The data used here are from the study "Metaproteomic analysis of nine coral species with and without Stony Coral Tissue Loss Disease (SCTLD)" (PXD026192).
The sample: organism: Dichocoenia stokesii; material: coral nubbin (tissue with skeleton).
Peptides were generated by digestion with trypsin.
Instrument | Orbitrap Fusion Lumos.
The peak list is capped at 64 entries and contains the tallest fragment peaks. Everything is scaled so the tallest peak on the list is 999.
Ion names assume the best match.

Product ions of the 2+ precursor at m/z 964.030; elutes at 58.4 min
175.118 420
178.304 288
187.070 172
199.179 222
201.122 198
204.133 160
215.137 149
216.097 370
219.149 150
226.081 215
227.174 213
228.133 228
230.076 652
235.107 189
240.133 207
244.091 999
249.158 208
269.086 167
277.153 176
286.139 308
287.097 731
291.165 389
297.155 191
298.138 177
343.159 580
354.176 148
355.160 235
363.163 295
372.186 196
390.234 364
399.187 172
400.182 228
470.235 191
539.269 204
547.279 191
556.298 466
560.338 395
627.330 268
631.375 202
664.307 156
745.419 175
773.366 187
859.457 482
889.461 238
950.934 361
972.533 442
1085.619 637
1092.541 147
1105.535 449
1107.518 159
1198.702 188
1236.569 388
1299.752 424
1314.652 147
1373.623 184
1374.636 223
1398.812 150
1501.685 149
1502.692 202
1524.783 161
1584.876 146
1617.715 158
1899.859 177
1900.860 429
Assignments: no ion series assigned
Possible peptides: not identified